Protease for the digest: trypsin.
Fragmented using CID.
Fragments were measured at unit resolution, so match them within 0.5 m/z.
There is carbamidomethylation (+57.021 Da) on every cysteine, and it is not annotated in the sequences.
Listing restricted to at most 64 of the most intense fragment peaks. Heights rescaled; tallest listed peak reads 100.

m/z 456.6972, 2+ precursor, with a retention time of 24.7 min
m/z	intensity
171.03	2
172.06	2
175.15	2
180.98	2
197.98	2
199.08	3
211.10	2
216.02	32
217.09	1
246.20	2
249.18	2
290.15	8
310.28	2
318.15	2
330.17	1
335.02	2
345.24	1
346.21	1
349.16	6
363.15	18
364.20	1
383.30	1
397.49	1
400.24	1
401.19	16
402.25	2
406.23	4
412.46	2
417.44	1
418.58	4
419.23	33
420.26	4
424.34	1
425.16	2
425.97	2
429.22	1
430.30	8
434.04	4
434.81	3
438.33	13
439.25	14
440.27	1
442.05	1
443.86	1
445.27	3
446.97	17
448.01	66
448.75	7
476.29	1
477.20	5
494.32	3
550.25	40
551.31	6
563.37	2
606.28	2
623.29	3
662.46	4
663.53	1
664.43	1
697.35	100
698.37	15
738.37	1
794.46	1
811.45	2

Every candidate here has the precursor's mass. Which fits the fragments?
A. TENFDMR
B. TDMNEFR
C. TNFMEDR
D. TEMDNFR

The answer is C, TNFMEDR.

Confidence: 99%
Fragment annotation: y1 at 175.15; b2-NH3 at 199.08; b2 at 216.02; y2 at 290.15; y5^2+ at 349.16; b3 at 363.15; b3 isotope at 364.20; y3-H2O at 401.19; y6^2+ at 406.23; y3 at 419.23; y3 isotope at 420.26; p-H2O^2+ at 448.01; b4-NH3 at 477.20; b4 at 494.32; y4 at 550.25; y4 isotope at 551.31; b5 at 623.29; y5 at 697.35; y5 isotope at 698.37